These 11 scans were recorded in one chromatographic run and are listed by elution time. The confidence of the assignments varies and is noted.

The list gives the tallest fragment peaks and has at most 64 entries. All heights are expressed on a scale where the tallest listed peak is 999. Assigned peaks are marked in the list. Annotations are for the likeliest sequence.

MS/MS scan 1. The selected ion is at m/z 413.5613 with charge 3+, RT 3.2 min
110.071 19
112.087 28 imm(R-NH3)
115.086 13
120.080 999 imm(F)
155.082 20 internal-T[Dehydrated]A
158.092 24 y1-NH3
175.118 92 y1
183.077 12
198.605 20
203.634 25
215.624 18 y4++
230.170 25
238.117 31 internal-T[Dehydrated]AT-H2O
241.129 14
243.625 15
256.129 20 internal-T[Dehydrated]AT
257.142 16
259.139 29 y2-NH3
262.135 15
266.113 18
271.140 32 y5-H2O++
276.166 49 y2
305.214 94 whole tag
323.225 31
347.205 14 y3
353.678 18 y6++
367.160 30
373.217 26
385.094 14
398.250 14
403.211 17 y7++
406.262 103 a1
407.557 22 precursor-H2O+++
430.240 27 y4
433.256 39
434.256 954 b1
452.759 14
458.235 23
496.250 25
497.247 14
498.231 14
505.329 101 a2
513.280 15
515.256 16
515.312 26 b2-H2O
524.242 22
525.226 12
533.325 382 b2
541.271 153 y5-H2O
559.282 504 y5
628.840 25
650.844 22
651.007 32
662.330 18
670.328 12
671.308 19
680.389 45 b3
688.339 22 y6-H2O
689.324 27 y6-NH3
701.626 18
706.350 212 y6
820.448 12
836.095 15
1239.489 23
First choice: [TMTpro]-EVFET[Dehydrated]ATR 85%; alternatively [TMTpro]-EVFE[Dehydrated]TATR 5%
Precursor mass error: -0.5 ppm
Share of listed intensity explained: 85%
Bond coverage: 7 of 7

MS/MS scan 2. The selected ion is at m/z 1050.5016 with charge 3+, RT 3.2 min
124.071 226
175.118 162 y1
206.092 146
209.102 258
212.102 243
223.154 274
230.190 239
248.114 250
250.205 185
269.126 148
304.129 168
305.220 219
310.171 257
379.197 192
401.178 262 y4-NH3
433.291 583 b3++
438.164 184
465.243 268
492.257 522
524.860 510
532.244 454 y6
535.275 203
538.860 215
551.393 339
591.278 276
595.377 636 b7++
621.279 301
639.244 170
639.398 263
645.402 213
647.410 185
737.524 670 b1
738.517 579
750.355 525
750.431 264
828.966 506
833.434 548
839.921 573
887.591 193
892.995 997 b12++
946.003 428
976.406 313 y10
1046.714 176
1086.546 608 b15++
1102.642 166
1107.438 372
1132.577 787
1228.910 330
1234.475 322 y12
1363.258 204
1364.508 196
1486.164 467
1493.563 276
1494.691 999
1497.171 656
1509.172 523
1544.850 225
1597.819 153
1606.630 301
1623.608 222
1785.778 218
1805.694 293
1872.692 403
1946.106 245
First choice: [TMTpro]-K[TMTpro]AGPLGGSSYEEEEEEEEGGGGGER as its M+2 isotope 90%
Share of listed intensity explained: 22%
Bond coverage: 8 of 24

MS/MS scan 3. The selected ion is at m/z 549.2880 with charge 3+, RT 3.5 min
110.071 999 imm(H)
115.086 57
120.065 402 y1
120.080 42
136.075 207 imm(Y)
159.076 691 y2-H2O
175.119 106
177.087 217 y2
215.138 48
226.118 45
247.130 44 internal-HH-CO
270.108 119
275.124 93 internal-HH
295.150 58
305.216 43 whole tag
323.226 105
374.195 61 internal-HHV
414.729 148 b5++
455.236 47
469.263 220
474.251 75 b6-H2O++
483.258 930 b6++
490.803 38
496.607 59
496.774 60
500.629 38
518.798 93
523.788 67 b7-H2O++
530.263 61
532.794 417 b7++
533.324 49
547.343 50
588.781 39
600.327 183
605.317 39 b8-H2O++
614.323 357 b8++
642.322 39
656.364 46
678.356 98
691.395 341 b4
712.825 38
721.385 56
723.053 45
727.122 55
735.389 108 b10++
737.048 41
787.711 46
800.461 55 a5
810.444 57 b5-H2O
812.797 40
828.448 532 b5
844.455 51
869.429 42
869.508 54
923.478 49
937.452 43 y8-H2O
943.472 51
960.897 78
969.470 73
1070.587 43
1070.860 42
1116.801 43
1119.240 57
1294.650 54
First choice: [TMTpro]-ALSDHHVYLEGT 99%
Precursor mass error: -0.6 ppm
Share of listed intensity explained: 69%
Bond coverage: 7 of 11

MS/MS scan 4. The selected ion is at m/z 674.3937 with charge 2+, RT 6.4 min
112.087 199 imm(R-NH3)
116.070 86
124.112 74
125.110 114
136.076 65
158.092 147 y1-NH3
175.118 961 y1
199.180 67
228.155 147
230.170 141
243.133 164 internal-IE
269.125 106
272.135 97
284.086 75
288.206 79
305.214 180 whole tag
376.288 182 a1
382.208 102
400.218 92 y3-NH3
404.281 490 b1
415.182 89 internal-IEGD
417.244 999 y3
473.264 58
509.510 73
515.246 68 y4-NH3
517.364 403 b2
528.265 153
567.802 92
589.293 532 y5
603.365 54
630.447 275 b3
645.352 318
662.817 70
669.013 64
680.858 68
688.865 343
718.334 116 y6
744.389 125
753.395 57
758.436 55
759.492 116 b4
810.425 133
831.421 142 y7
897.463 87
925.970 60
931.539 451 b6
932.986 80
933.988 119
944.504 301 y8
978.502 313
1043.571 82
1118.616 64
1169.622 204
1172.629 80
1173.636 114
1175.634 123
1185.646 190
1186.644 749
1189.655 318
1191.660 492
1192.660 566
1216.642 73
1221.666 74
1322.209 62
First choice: [TMTpro]-VIIEGDLER 99%
Precursor mass error: -0.1 ppm
Share of listed intensity explained: 47%
Bond coverage: 6 of 8

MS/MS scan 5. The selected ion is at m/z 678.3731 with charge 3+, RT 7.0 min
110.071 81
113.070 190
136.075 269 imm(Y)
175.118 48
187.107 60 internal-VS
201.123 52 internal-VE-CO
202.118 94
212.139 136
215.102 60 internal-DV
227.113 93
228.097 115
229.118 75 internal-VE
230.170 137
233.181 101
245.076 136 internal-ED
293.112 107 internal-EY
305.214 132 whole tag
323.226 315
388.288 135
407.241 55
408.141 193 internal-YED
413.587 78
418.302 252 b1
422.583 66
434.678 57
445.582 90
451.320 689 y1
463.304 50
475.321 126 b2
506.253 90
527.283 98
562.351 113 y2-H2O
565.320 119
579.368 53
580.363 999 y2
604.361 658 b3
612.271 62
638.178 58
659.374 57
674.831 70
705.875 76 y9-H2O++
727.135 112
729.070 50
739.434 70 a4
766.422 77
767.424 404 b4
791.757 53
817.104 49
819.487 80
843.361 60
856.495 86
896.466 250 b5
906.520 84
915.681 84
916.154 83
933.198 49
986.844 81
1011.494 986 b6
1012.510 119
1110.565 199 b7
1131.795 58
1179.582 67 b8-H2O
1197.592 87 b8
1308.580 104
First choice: [TMTpro]-LGEYEDVSRVEK[TMTpro] as its M+1 isotope 90%
Share of listed intensity explained: 62%
Bond coverage: 10 of 11

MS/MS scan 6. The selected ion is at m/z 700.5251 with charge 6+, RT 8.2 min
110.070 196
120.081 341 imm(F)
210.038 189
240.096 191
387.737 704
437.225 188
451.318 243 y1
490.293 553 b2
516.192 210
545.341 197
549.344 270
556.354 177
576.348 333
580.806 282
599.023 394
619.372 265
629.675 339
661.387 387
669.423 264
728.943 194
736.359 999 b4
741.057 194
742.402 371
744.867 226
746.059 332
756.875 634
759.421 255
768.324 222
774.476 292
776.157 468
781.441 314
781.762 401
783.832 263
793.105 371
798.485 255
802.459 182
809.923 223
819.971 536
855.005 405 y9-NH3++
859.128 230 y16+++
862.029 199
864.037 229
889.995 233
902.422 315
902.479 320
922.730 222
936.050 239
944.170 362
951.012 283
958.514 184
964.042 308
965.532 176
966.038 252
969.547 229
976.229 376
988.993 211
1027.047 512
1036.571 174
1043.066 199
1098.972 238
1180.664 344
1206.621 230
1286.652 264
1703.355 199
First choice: [TMTpro]-QGMDLSANQDEETDQETFQLEIDRDTK[TMTpro]K[TMTpro] as its M+1 isotope 60%

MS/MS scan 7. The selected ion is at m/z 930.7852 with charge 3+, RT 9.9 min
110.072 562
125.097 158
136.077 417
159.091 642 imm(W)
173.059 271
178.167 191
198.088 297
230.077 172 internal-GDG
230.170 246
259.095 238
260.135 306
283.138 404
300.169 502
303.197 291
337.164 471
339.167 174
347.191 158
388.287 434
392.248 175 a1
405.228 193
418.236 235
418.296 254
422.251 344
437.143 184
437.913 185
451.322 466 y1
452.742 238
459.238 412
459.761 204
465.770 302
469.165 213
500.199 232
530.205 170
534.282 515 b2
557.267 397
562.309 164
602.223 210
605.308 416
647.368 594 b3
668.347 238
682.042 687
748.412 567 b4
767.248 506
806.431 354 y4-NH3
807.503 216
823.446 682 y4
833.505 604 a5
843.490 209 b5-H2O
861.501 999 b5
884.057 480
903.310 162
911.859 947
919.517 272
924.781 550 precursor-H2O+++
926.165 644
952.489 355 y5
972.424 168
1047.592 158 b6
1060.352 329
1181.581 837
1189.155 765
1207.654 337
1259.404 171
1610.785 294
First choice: [TMTpro]-DNLTLWTSDMQGDGEEQN[Deamidated]K[TMTpro] 90%; alternatively [TMTpro]-DNLTLWTSDMQGDGEEQ[Deamidated]NK[TMTpro] 10%
Precursor mass error: +1.0 ppm
Share of listed intensity explained: 30%
Bond coverage: 8 of 18

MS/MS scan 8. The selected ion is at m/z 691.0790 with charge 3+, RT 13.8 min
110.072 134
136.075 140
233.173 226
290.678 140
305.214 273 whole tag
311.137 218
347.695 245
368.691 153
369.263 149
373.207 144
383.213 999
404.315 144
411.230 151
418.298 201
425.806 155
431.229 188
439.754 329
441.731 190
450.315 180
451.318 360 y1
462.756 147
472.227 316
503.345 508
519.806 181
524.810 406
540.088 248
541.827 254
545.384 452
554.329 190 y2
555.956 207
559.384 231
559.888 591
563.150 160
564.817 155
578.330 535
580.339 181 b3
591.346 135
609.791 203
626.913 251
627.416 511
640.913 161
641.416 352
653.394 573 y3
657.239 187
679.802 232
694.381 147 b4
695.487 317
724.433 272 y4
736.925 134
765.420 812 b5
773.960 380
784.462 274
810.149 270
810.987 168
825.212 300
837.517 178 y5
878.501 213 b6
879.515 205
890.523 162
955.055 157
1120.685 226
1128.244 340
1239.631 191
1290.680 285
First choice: [TMTpro]-FGANAILGVSLAVCK[TMTpro] 99%
Precursor mass error: -0.2 ppm
Share of listed intensity explained: 19%
Bond coverage: 9 of 14

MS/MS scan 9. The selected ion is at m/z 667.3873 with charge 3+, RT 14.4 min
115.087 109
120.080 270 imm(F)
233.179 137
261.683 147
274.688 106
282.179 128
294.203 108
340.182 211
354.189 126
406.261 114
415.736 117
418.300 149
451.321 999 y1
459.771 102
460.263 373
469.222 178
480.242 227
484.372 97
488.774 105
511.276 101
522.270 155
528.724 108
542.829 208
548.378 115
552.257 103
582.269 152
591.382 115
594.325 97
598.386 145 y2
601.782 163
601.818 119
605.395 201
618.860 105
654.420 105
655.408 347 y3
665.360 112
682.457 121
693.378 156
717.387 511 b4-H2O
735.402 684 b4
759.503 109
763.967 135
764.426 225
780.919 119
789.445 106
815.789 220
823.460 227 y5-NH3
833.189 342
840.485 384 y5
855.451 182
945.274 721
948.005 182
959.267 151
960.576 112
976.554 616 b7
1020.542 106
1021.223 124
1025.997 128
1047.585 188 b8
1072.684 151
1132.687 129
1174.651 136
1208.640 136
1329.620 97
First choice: [TMTpro]-VDFS[Dehydrated]LAGALNAGFK[TMTpro] 50%; alternatively [TMTpro]-VD[Dehydrated]FSLAGALNAGFK[TMTpro] 40%

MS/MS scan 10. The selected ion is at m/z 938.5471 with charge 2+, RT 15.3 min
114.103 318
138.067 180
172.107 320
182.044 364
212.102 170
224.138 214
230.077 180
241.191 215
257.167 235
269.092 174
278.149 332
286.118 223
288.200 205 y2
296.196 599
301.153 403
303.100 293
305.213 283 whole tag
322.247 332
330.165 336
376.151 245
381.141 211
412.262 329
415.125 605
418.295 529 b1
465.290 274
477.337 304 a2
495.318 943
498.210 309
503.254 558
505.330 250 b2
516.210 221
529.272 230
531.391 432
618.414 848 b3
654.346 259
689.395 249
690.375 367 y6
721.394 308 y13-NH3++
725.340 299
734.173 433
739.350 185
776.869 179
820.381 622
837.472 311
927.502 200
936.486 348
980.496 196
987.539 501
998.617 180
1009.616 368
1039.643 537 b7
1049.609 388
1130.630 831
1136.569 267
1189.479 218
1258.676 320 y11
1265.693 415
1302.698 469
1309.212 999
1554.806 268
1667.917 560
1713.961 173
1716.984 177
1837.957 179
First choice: [TMTpro]-ISLPLPNFSSLN[Deamidated]LR 30%

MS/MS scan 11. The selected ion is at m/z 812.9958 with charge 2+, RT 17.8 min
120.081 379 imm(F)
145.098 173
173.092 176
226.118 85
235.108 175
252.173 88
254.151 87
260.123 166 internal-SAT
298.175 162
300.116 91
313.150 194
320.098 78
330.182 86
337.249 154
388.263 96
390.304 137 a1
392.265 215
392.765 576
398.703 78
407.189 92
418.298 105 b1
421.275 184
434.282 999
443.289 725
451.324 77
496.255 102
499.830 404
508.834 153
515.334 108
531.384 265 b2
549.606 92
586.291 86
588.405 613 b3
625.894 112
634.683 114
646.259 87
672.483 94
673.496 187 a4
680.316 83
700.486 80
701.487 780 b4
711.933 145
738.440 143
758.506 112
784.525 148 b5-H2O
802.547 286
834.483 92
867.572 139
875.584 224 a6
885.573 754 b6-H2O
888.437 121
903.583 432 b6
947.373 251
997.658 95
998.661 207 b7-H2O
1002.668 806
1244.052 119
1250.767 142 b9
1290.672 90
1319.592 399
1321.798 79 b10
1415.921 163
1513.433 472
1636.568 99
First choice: [TMTpro]-LIGLTTIFSATAL 99%
Precursor mass error: -0.1 ppm
Share of listed intensity explained: 32%
Bond coverage: 7 of 12

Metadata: Organism: Homo sapiens. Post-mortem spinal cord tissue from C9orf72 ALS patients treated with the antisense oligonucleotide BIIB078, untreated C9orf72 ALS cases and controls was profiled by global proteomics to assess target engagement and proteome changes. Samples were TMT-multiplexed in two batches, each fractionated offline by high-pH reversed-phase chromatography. Experimental condition: run type: fraction series; material: spinal cord tissue; extract: high-pH reversed-phase peptide fraction; fraction: 56. Proteolytic enzyme: trypsin. Peptides were fragmented with HCD and the spectra were recorded on Orbitrap Astral.